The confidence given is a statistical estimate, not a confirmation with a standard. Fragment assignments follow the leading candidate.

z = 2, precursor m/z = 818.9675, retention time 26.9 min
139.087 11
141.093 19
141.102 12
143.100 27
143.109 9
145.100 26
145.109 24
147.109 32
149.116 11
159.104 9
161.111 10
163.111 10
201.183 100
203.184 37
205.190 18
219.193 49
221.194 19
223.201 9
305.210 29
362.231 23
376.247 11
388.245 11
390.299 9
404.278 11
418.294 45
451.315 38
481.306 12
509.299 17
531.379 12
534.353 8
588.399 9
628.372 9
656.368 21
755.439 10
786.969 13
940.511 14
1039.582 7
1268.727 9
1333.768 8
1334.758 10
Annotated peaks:
451.315 y1
305.210 whole tag
362.231 b1
656.368 b3
509.299 b2
940.511 b6
786.969 prec-CH4SO++
481.306 a2
755.439 b4
628.372 a3
534.353 y2-CH4SO
1039.582 b7
Candidate: [iTRAQ8plex]-GFFVGQVM[Oxidation]K[iTRAQ8plex]
Confidence in the match: 0.99
Alternative assignments: none found
Mods: an iTRAQ 8-plex tag on the N-terminus, oxidation on M8 and an iTRAQ 8-plex tag on K9; Calculated mass: 1635.9268 Da; Mass error: -3.9 ppm; Precursor neutral mass: 1635.920 Da; Residues whose order the peaks leave open: G5-Q6

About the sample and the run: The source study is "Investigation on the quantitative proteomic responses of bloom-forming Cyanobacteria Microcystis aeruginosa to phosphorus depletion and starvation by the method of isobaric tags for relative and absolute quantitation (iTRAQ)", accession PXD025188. Sample source (organism): Microcystis aeruginosa. Conditions of this sample: strain: FACHB-905; material: cells; medium: BG-11 with varied phosphorus; time: 7 days; mixed conditions: phosphorus 5.4 mg/L (2 replicates), 0.054 mg/L (3 replicates), 0 mg/L (3 replicates); fraction: SCX fraction 6. Digestion of the proteins employed trypsin. Recorded with HCD fragmentation (instrument: Q Exactive HF).